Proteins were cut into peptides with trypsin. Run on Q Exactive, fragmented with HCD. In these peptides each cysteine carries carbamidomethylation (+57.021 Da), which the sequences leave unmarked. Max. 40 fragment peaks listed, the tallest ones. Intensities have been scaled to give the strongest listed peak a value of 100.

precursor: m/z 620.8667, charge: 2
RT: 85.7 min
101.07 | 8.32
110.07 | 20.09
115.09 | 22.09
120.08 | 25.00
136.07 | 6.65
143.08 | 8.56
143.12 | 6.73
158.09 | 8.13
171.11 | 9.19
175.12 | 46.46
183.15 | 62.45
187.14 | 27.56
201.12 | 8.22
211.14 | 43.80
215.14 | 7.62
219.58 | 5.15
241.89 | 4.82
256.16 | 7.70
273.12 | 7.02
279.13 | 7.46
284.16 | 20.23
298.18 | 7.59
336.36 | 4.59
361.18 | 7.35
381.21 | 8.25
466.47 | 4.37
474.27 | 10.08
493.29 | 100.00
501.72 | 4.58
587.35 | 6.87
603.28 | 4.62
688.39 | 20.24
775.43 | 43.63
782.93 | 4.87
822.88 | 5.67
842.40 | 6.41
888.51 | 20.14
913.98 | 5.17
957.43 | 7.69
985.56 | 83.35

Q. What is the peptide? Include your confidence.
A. {"AALPLSTIIADR": "very high"}

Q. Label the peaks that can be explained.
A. a2 at 115.09, b2 at 143.08, y1-NH3 at 158.09, y1 at 175.12, internal-LP-CO at 183.15, internal-TI-CO at 187.14, internal-LS at 201.12, internal-LP at 211.14, internal-TI at 215.14, b3 at 256.16, y2-NH3 at 273.12, internal-PLS at 298.18, y3 at 361.18, y4 at 474.27, y9(2+) at 493.29, y5 at 587.35, y6 at 688.39, y7 at 775.43, y8 at 888.51, y9 at 985.56

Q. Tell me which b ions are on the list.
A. b2 and b3.

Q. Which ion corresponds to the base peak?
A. The ion observed at m/z 493.29 is y9(2+). It represents the last 9 residues (PLSTIIADR), charge 2+.